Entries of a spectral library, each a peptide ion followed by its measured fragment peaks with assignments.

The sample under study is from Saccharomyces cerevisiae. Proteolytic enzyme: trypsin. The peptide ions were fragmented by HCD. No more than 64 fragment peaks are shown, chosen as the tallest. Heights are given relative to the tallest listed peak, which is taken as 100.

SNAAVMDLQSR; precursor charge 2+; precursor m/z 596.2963
- {"mz": 101.300, "i": 15.3}
- {"mz": 105.527, "i": 19.5}
- {"mz": 110.072, "i": 34.5}
- {"mz": 120.081, "i": 17.5}
- {"mz": 129.103, "i": 45.7}
- {"mz": 136.077, "i": 52.8}
- {"mz": 147.115, "i": 19.0}
- {"mz": 157.099, "i": 15.8}
- {"mz": 175.120, "i": 18.3} "y1"
- {"mz": 185.059, "i": 17.0} "b2-17"
- {"mz": 185.092, "i": 16.3}
- {"mz": 187.144, "i": 19.9}
- {"mz": 202.083, "i": 75.4} "b2"
- {"mz": 251.273, "i": 16.7}
- {"mz": 272.174, "i": 21.9}
- {"mz": 273.121, "i": 59.7} "b3"
- {"mz": 286.012, "i": 23.0}
- {"mz": 287.009, "i": 29.5}
- {"mz": 299.064, "i": 15.6}
- {"mz": 299.136, "i": 26.8}
- {"mz": 327.131, "i": 20.3} "b4-17"
- {"mz": 344.157, "i": 24.6} "b4"
- {"mz": 355.073, "i": 36.3}
- {"mz": 356.073, "i": 47.0}
- {"mz": 357.068, "i": 78.2}
- {"mz": 358.016, "i": 16.5}
- {"mz": 359.069, "i": 28.2}
- {"mz": 428.286, "i": 19.9}
- {"mz": 503.293, "i": 37.0} "y4"
- {"mz": 504.286, "i": 31.9}
- {"mz": 566.213, "i": 18.6}
- {"mz": 618.327, "i": 27.6} "y5"
- {"mz": 700.378, "i": 21.0}
- {"mz": 749.365, "i": 100.0} "y6"
- {"mz": 848.427, "i": 73.5} "y7"
- {"mz": 919.477, "i": 43.2} "y8"
- {"mz": 990.521, "i": 32.2} "y9"
Posterior probability: 99%

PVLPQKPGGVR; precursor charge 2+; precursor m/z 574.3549
- {"mz": 120.082, "i": 12.0}
- {"mz": 123.118, "i": 13.0}
- {"mz": 129.102, "i": 5.9}
- {"mz": 136.076, "i": 7.6}
- {"mz": 136.866, "i": 4.5}
- {"mz": 147.115, "i": 6.5}
- {"mz": 157.133, "i": 5.9}
- {"mz": 169.134, "i": 43.9} "a2"
- {"mz": 175.119, "i": 7.0} "y1"
- {"mz": 197.129, "i": 70.5} "b2"
- {"mz": 200.140, "i": 5.9}
- {"mz": 200.225, "i": 4.7}
- {"mz": 216.125, "i": 25.3}
- {"mz": 226.121, "i": 6.4} "int(PQ)"
- {"mz": 227.175, "i": 5.7}
- {"mz": 262.013, "i": 4.1}
- {"mz": 269.415, "i": 4.4}
- {"mz": 277.852, "i": 4.0}
- {"mz": 310.217, "i": 14.2} "b3"
- {"mz": 330.779, "i": 4.5}
- {"mz": 360.169, "i": 22.3}
- {"mz": 419.751, "i": 24.8} "y8^2"
- {"mz": 476.295, "i": 6.4} "y9^2"
- {"mz": 476.792, "i": 10.5}
- {"mz": 485.282, "i": 22.6} "y5"
- {"mz": 613.382, "i": 10.9} "y6"
- {"mz": 665.000, "i": 5.0}
- {"mz": 741.446, "i": 8.1} "y7"
- {"mz": 756.403, "i": 10.4}
- {"mz": 821.466, "i": 5.3} "y8-17"
- {"mz": 838.490, "i": 100.0} "y8"
- {"mz": 951.582, "i": 13.0} "y9"
Posterior probability: 99%

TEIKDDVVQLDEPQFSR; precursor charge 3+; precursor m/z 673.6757
- {"mz": 101.071, "i": 39.4} "imm. Q"
- {"mz": 110.072, "i": 35.8}
- {"mz": 120.081, "i": 14.8} "imm. F"
- {"mz": 129.103, "i": 52.1}
- {"mz": 130.087, "i": 22.7}
- {"mz": 131.119, "i": 14.4}
- {"mz": 136.077, "i": 42.0}
- {"mz": 144.937, "i": 11.6}
- {"mz": 147.114, "i": 40.4}
- {"mz": 158.823, "i": 11.4}
- {"mz": 175.120, "i": 35.8} "y1"
- {"mz": 177.526, "i": 14.8}
- {"mz": 199.182, "i": 81.5}
- {"mz": 201.125, "i": 14.5}
- {"mz": 203.102, "i": 15.9} "a2"
- {"mz": 215.140, "i": 15.3}
- {"mz": 225.126, "i": 12.8}
- {"mz": 226.081, "i": 14.2}
- {"mz": 227.176, "i": 56.9}
- {"mz": 228.136, "i": 13.5} "int(VQ)"
- {"mz": 229.122, "i": 11.7}
- {"mz": 231.099, "i": 22.1} "b2"
- {"mz": 244.094, "i": 21.7}
- {"mz": 260.198, "i": 12.7}
- {"mz": 262.154, "i": 15.2} "y2"
- {"mz": 317.671, "i": 26.9} "y5^2"
- {"mz": 357.179, "i": 13.9} "int(QLD)"
- {"mz": 358.181, "i": 26.1}
- {"mz": 550.847, "i": 29.4}
- {"mz": 551.770, "i": 16.2} "y9-17^2"
- {"mz": 571.324, "i": 13.0}
- {"mz": 634.332, "i": 100.0} "y5"
- {"mz": 664.356, "i": 14.3}
- {"mz": 702.330, "i": 20.7} "b6"
- {"mz": 703.355, "i": 12.9}
- {"mz": 763.382, "i": 33.5} "y6"
- {"mz": 801.392, "i": 65.6} "b7"
- {"mz": 860.402, "i": 14.7} "y7-18"
- {"mz": 874.519, "i": 17.6}
- {"mz": 877.406, "i": 52.4}
- {"mz": 878.399, "i": 97.2} "y7"
- {"mz": 879.420, "i": 31.9} "b15^2"
- {"mz": 900.477, "i": 21.0} "b8"
- {"mz": 901.473, "i": 24.5}
- {"mz": 988.441, "i": 24.7}
- {"mz": 991.489, "i": 46.8} "y8"
- {"mz": 1005.477, "i": 32.0}
- {"mz": 1024.560, "i": 14.3}
- {"mz": 1028.543, "i": 13.0} "b9"
- {"mz": 1101.554, "i": 18.0} "y9-18"
- {"mz": 1118.566, "i": 38.5}
- {"mz": 1119.559, "i": 40.0} "y9"
- {"mz": 1121.546, "i": 16.0}
- {"mz": 1761.782, "i": 11.9}
Posterior probability: 99%

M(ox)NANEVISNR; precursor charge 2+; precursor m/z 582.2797
- {"mz": 110.072, "i": 26.3}
- {"mz": 120.082, "i": 59.9}
- {"mz": 129.103, "i": 35.0}
- {"mz": 166.062, "i": 24.1}
- {"mz": 175.120, "i": 30.0} "y1"
- {"mz": 207.126, "i": 25.8}
- {"mz": 235.119, "i": 100.0}
- {"mz": 249.125, "i": 48.0}
- {"mz": 262.088, "i": 36.5} "b2"
- {"mz": 277.120, "i": 77.7}
- {"mz": 306.161, "i": 19.1}
- {"mz": 316.096, "i": 17.8} "b3-17"
- {"mz": 354.548, "i": 14.5}
- {"mz": 354.676, "i": 14.1}
- {"mz": 359.692, "i": 39.7}
- {"mz": 376.199, "i": 35.9} "y3"
- {"mz": 408.218, "i": 26.6}
- {"mz": 443.741, "i": 18.0}
- {"mz": 489.279, "i": 49.8} "y4"
- {"mz": 502.141, "i": 16.7}
- {"mz": 588.353, "i": 44.7} "y5"
- {"mz": 717.392, "i": 26.4} "y6"
- {"mz": 718.380, "i": 52.8}
- {"mz": 815.432, "i": 75.4}
- {"mz": 831.435, "i": 72.8} "y7"
- {"mz": 832.418, "i": 18.8}
- {"mz": 886.474, "i": 25.9}
- {"mz": 902.474, "i": 52.7} "y8"
- {"mz": 1027.499, "i": 26.4}
Posterior probability: 99%